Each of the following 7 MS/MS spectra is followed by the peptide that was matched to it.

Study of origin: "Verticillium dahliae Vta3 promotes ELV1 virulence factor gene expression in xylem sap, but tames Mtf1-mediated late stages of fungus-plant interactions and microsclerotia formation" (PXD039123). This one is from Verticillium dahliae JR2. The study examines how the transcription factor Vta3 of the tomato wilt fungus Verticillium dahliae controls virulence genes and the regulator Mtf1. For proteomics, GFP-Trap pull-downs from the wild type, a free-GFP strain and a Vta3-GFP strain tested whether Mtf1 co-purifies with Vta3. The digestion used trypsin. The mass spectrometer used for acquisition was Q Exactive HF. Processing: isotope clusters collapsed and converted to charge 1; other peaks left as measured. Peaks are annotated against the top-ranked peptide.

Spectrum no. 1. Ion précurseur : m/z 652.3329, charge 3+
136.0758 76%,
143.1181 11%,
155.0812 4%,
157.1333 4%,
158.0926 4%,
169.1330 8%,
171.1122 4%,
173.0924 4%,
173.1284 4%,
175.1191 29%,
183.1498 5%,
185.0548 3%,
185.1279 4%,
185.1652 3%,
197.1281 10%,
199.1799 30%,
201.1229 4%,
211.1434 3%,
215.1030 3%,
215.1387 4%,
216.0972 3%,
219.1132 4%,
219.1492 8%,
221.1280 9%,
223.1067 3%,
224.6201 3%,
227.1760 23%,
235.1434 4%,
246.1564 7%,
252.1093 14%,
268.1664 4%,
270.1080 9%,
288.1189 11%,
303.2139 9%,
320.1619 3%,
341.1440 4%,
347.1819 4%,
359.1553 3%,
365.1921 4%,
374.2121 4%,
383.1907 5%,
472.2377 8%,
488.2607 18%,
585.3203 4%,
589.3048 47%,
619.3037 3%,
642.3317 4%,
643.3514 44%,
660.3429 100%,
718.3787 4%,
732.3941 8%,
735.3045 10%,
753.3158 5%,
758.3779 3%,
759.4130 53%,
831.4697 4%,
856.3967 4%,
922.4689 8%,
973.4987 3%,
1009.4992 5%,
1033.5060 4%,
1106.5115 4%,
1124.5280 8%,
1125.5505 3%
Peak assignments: 175.1191 -> y1 +R, 246.1564 -> y2 +A, 374.2121 -> y3 +Q, 488.2607 -> y4 +N, 589.3048 -> y5 +T, 660.3429 -> y6 +A, 759.4130 -> y7 +V, 922.4689 -> y8 +Y, 1009.4992 -> y9 +S, 1124.5280 -> y10 +D, 227.1760 -> b2 +IL, 585.3203 -> b6, 732.3941 -> b7 +F, 831.4697 -> b8 +V, 1033.5060 -> b10 +DS, 158.0926 -> y1-NH3, 642.3317 -> y6-H2O, 1106.5115 -> y10-H2O, 856.3967 -> y16-NH3++, 199.1799 -> a2, 143.1181 -> VA-CO internal, 155.0812 -> TA-H2O internal, 157.1333 -> LA-CO internal, 171.1122 -> VA internal, 173.0924 -> TA internal, 185.1279 -> LA internal, 215.1030 -> VD internal, 216.0972 -> TN internal, 219.1132 -> AF internal, 270.1080 -> ADT-H2O internal, 288.1189 -> ADT internal, 320.1619 -> TAF internal, 359.1553 -> ADTA internal, 136.0758 -> Y immonium
Sequence: ILADTAFVDSYVATNQAR [near certain, 99%]
Molecular formula: C86H135N23O29
Cleavages seen: 13 of 17

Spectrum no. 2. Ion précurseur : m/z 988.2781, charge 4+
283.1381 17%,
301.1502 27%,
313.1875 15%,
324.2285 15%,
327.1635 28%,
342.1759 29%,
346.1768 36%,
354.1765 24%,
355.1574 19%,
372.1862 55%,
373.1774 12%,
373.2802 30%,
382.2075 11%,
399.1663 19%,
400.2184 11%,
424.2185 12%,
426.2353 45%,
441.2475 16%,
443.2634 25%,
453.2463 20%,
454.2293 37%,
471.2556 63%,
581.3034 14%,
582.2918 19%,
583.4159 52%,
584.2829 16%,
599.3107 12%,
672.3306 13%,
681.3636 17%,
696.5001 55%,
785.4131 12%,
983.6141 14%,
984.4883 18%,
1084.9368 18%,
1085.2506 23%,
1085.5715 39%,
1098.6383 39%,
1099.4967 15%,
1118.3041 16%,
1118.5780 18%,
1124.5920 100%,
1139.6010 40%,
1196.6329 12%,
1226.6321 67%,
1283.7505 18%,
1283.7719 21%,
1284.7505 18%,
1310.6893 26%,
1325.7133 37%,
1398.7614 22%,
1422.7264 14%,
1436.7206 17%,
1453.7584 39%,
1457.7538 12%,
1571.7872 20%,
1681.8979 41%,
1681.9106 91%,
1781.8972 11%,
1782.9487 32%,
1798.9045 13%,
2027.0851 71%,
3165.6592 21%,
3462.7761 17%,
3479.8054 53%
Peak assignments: 373.2802 -> y3 +LIK, 583.4159 -> y5 +PI, 696.5001 -> y6 +L, 983.6141 -> y9 +ATD, 1098.6383 -> y10 +D, 1283.7505 -> y12 +GK, 1681.9106 -> y15 +PWD, 1782.9487 -> y16 +T, 2027.0851 -> y18 +PF, 3165.6592 -> y28, 3479.8054 -> y31 +QVS, 372.1862 -> b4, 471.2556 -> b5 +V, 599.3107 -> b6 +Q, 785.4131 -> b8 +VS, 1681.8979 -> b16, 3462.7761 -> y31-NH3, 354.1765 -> b4-H2O, 355.1574 -> b4-NH3, 453.2463 -> b5-H2O, 454.2293 -> b5-NH3, 581.3034 -> b6-H2O, 582.2918 -> b6-NH3, 443.2634 -> a5, 283.1381 -> SVN-H2O internal, 301.1502 -> SVN internal, 313.1875 -> VNV internal, 324.2285 -> LPI internal, 342.1759 -> NVQ internal, 346.1768 -> PFT internal, 399.1663 -> PWD internal, 400.2184 -> SVNV internal, 441.2475 -> VNVQ internal, 584.2829 -> PWDGK internal, 1284.7505 -> y12 13C
Sequence: ASVNVQVSPTSDRLQVLEPFTPWDGKDATDLPILIK [very likely, 90%]
Molecular formula: C178H285N45O56
Cleavages seen: 14 of 35

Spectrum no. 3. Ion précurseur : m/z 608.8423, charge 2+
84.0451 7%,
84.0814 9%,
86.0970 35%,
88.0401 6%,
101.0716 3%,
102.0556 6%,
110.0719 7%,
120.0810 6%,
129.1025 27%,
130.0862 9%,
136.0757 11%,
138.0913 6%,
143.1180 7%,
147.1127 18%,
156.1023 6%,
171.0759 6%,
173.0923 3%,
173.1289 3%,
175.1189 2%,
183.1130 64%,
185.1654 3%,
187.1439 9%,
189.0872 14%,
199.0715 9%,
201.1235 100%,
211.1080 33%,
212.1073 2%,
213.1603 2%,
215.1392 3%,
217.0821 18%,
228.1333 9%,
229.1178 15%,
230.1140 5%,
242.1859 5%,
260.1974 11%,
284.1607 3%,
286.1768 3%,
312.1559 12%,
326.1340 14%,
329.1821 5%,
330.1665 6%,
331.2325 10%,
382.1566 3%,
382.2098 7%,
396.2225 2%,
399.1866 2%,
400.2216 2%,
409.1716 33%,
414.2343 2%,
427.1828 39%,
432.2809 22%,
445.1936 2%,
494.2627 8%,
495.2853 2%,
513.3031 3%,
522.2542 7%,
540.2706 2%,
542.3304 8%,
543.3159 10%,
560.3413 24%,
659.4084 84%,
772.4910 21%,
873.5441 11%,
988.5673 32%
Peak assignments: 147.1127 -> y1 +K, 260.1974 -> y2 +L, 331.2325 -> y3 +A, 432.2809 -> y4 +T, 560.3413 -> y5 +Q, 659.4084 -> y6 +V, 772.4910 -> y7 +I, 873.5441 -> y8 +T, 988.5673 -> y9 +D, 229.1178 -> b2 +EV, 445.1936 -> b4 +DT, 129.1025 -> y1-H2O, 130.0862 -> y1-NH3, 242.1859 -> y2-H2O, 542.3304 -> y5-H2O, 543.3159 -> y5-NH3, 211.1080 -> b2-H2O, 326.1340 -> b3-H2O, 427.1828 -> b4-H2O, 540.2706 -> b5-H2O, 102.0556 -> a1, 201.1235 -> a2, 173.0923 -> TA internal, 185.1654 -> IV-CO internal, 187.1439 -> TI-CO internal, 189.0872 -> DT-CO internal, 199.0715 -> DT-H2O internal, 213.1603 -> IV internal, 215.1392 -> TI internal, 217.0821 -> DT internal, 228.1333 -> VQ internal, 230.1140 -> QT internal, 286.1768 -> TAL internal, 312.1559 -> DTI-H2O internal, 329.1821 -> VQT internal, 330.1665 -> DTI internal, 400.2216 -> VQTA internal, 414.2343 -> QTAL internal, 84.0451 -> E-H2O immonium, 84.0814 -> K-NH3 immonium, 86.0970 -> L/I immonium, 88.0401 -> D immonium, 101.0716 -> Q immonium
Sequence: EVDTIVQTALK [near certain, 99%]
Molecular formula: C53H93N13O19
Cleavages seen: 9 of 10
Source protein: Nitroreductase domain-containing protein (BJF96_g9253, A0A2J8DG38)
Position in protein: 33-43
Protein's organism: Verticillium dahliae

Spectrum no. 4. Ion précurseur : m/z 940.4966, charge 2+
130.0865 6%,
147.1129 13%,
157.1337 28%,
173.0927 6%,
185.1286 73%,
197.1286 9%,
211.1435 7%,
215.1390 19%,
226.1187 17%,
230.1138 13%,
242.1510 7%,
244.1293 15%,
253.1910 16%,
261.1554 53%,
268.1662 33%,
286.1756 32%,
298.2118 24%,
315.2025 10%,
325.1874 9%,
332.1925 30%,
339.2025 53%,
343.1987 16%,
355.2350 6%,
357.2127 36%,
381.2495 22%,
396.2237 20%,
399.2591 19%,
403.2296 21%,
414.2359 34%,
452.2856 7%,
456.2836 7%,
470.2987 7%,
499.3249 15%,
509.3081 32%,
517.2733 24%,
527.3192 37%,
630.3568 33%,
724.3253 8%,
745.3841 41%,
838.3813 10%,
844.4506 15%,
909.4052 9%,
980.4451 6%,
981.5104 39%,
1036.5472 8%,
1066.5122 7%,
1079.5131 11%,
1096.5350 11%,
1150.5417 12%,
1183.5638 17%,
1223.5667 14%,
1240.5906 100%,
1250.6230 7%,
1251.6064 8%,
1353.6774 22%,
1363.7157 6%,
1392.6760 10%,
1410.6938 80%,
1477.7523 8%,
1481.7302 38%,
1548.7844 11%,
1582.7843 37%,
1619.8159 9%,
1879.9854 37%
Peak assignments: 147.1129 -> y1 +K, 261.1554 -> y2 +N, 332.1925 -> y3 +A, 403.2296 -> y4 +A, 517.2733 -> y5 +N, 630.3568 -> y6 +L, 745.3841 -> y7 +D, 844.4506 -> y8 +V, 981.5104 -> y9 +H, 1096.5350 -> y10 +D, 1183.5638 -> y11 +S, 1240.5906 -> y12 +G, 1353.6774 -> y13 +I, 1410.6938 -> y14 +G, 1481.7302 -> y15 +A, 1582.7843 -> y16 +T, 185.1286 -> b2 +IA, 298.2118 -> b3 +I, 399.2591 -> b4 +T, 470.2987 -> b5 +A, 527.3192 -> b6 +G, 1036.5472 -> b11, 1250.6230 -> b13 +VD, 1363.7157 -> b14 +L, 1477.7523 -> b15 +N, 1548.7844 -> b16 +A, 130.0865 -> y1-NH3, 244.1293 -> y2-NH3, 1079.5131 -> y10-NH3, 1223.5667 -> y12-NH3, 1392.6760 -> y14-H2O, 381.2495 -> b4-H2O, 452.2856 -> b5-H2O, 509.3081 -> b6-H2O, 157.1337 -> a2, 499.3249 -> a6, 1879.9854 -> precursor, 173.0927 -> TA internal, 197.1286 -> IT-H2O internal, 215.1390 -> IT internal, 230.1138 -> TAG internal, 242.1510 -> AGI internal, 268.1662 -> AIT-H2O internal, 286.1756 -> AIT internal, 343.1987 -> ITAG internal, 357.2127 -> AITA internal
Sequence: IAITAGIGSDHVDLNAANK [near certain, 99%]
Molecular formula: C80H134N24O28
Cleavages seen: 17 of 18

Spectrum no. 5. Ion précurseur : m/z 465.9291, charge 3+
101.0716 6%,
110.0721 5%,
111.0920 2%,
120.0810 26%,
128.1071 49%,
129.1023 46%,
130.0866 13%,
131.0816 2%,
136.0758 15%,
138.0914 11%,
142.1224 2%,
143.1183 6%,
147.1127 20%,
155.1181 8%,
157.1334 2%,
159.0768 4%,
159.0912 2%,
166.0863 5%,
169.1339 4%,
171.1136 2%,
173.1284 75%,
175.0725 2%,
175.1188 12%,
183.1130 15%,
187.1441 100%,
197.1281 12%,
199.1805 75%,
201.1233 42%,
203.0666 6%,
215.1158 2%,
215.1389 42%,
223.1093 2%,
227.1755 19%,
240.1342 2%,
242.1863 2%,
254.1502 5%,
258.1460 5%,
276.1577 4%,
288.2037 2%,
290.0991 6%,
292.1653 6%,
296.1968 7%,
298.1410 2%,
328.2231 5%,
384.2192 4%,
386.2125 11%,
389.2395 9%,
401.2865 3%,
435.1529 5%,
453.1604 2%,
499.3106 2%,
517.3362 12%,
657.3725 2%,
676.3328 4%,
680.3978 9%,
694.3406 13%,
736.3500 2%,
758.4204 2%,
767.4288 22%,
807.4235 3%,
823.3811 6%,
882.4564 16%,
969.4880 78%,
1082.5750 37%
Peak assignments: 147.1127 -> y1 +K, 276.1577 -> y2 +E, 389.2395 -> y3 +L, 517.3362 -> y4 +K, 680.3978 -> y5 +Y, 767.4288 -> y6 +S, 384.2192 -> y6++, 882.4564 -> y7 +D, 969.4880 -> y8 +S, 1082.5750 -> y9 +L, 201.1233 -> b2 +VT, 129.1023 -> y1-H2O, 130.0866 -> y1-NH3, 258.1460 -> y2-H2O, 183.1130 -> b2-H2O, 296.1968 -> b3-H2O, 173.1284 -> a2, 175.0725 -> SD-CO internal, 187.1441 -> TL-CO internal, 197.1281 -> TL-H2O internal, 199.1805 -> LL-CO internal, 203.0666 -> SD internal, 215.1389 -> TL internal, 227.1755 -> LL internal, 242.1863 -> KL internal, 290.0991 -> SDS internal, 292.1653 -> YK internal, 328.2231 -> TLL internal, 453.1604 -> SDSY internal, 136.0758 -> Y immonium
Sequence: VTLLSDSYKLEK [near certain, 99%]
Molecular formula: C63H106N14O21
Cleavages seen: 10 of 11
Source protein: 26S proteasome regulatory subunit 8 homolog (BJF96_g541, A0A2J8D8Q1)
Position in protein: 97-108
Protein's organism: Verticillium dahliae

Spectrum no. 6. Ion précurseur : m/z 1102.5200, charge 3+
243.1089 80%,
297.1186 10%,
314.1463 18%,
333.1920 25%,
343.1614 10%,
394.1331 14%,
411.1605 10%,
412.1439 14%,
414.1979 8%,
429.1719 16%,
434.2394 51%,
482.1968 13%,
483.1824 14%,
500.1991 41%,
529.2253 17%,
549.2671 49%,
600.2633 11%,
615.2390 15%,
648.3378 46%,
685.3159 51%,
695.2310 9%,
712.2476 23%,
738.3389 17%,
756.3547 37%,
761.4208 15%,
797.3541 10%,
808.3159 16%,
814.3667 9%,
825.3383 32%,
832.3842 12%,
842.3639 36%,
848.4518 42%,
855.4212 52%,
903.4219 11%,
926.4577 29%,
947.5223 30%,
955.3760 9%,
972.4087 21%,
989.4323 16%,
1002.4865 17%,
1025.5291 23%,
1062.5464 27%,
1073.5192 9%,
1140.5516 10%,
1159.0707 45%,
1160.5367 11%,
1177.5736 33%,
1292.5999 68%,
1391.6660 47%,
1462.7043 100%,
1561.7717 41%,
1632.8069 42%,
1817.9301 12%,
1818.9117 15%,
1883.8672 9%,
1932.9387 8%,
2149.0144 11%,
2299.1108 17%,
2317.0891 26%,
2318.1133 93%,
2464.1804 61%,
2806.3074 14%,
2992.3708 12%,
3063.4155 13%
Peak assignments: 333.1920 -> y2 +WK, 434.2394 -> y3 +T, 549.2671 -> y4 +D, 648.3378 -> y5 +V, 761.4208 -> y6 +I, 848.4518 -> y7 +S, 947.5223 -> y8 +V, 1062.5464 -> y9 +D, 1177.5736 -> y10 +D, 1292.5999 -> y11 +D, 1391.6660 -> y12 +V, 1462.7043 -> y13 +A, 1561.7717 -> y14 +V, 1632.8069 -> y15 +A, 1817.9301 -> y17 +GK, 1932.9387 -> y18 +D, 2149.0144 -> y20 +SE, 1159.0707 -> y22++ +PA, 2464.1804 -> y23 +F, 3063.4155 -> y29, 243.1089 -> b3 +NGA, 314.1463 -> b4 +A, 429.1719 -> b5 +D, 615.2390 -> b7 +AD, 842.3639 -> b9 +NL, 989.4323 -> b10 +F, 1160.5367 -> y10-NH3, 2299.1108 -> y22-H2O, 297.1186 -> b4-NH3, 411.1605 -> b5-H2O, 412.1439 -> b5-NH3, 482.1968 -> b6-H2O, 483.1824 -> b6-NH3, 712.2476 -> b8-NH3, 825.3383 -> b9-NH3, 972.4087 -> b10-NH3, 814.3667 -> a9, 343.1614 -> DNL internal, 414.1979 -> ADNL internal, 500.1991 -> PASED internal
Sequence: NGAADADNLFPASEDGKAVAVDDDVSIVDTWK [near certain, 99%]
Molecular formula: C142H217N37O54
Cleavages seen: 23 of 31

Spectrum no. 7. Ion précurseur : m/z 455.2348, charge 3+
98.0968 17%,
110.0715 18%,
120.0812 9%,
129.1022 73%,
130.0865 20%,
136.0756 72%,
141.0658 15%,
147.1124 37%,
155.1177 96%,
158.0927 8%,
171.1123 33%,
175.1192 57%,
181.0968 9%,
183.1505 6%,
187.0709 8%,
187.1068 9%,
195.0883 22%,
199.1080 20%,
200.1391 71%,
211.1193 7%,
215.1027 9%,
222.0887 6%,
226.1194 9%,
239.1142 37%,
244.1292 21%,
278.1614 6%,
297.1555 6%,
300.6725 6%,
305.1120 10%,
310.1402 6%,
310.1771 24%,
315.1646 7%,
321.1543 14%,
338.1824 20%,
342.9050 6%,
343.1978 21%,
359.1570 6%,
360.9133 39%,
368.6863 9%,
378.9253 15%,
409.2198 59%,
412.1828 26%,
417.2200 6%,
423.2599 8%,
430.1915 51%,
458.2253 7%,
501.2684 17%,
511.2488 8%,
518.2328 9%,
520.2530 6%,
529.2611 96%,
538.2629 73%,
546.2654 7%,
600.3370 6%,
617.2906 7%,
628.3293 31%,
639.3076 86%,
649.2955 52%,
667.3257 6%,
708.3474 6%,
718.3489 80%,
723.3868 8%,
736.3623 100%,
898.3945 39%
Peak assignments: 175.1192 -> y1 +R, 338.1824 -> y2 +Y, 409.2198 -> y3 +A, 538.2629 -> y4 +E, 639.3076 -> y5 +T, 736.3623 -> y6 +P, 368.6863 -> y6++, 187.0709 -> b2 +AD, 315.1646 -> b3 +K, 430.1915 -> b4 +D, 529.2611 -> b5 +V, 628.3293 -> b6 +V, 158.0927 -> y1-NH3, 321.1543 -> y2-NH3, 520.2530 -> y4-H2O, 718.3489 -> y6-H2O, 297.1555 -> b3-H2O, 412.1828 -> b4-H2O, 511.2488 -> b5-H2O, 708.3474 -> b7-NH3, 501.2684 -> a5, 600.3370 -> a6, 171.1123 -> PT-CO internal, 181.0968 -> PT-H2O internal, 187.1068 -> DV-CO internal, 199.1080 -> PT internal, 215.1027 -> DV internal, 244.1292 -> DK internal, 343.1978 -> KDV internal, 359.1570 -> DKD internal, 458.2253 -> DKDV internal, 136.0756 -> Y immonium
Sequence: ADKDVVPTEAYR [near certain, 99%]
Molecular formula: C59H94N16O21
Cleavages seen: 10 of 11
Source protein: Uncharacterized protein (BJF96_g4701, A0A2J8CJZ4)
Position in protein: 68-79
Protein's organism: Verticillium dahliae